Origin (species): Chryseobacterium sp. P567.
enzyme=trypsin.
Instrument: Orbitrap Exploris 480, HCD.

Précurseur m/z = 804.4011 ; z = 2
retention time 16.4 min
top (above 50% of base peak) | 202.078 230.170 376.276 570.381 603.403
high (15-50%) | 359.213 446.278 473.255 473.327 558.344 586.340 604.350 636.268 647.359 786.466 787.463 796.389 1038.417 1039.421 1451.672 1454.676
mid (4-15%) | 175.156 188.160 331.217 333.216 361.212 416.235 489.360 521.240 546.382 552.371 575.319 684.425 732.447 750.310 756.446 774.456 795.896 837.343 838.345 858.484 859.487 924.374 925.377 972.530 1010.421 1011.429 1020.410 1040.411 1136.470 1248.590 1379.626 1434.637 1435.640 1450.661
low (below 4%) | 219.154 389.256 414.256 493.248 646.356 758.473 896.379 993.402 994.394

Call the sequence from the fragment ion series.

Charge 2+ and m/z 804.4011 put the neutral mass of the precursor at 1606.788 Da.

Reading from the C-terminal end, the y series starts at water plus a proton (19.018):
y1 376.276: +357.258 = K(+229.16)
y2 473.327: +97.051 = P
y3 570.381: +97.054 = P
y4 684.425: +114.044 = N
y6 858.484: +174.059 = a mass that would fit S + S
y7 972.530: +114.046 = N
Gap from the last y ion to MH+: 635.26 = unidentified residues

b series read N-terminus first; origin at a proton (1.007):
b1 361.212: +360.205 = M with the terminal +229.16
b2 521.240: +160.028 = C(+57.02)
b3 636.268: +115.028 = D
b4 750.310: +114.042 = N
b5 837.343: +87.033 = S
b6 924.374: +87.031 = S
b7 1038.417: +114.043 = N
Remaining mass between the last b ion and MH+ - H2O: 551.37 = unidentified residues

It matches (tmt)-MC(cam)DNSSNPPK(tmt), which is 1606.785 Da by calculation.

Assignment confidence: 0.99
Peak annotations: {"230.170": "intact tag", "333.216": "a1", "361.212": "b1", "376.276": "y1", "473.327": "y2", "493.248": "a2", "521.240": "b2", "552.371": "y3-H2O", "570.381": "y3", "636.268": "b3", "684.425": "y4", "750.310": "b4", "837.343": "b5", "858.484": "y6", "896.379": "a6", "924.374": "b6", "925.377": "b6 isotope", "972.530": "y7", "1010.421": "a7", "1020.410": "b7-H2O", "1038.417": "b7", "1039.421": "b7 isotope"}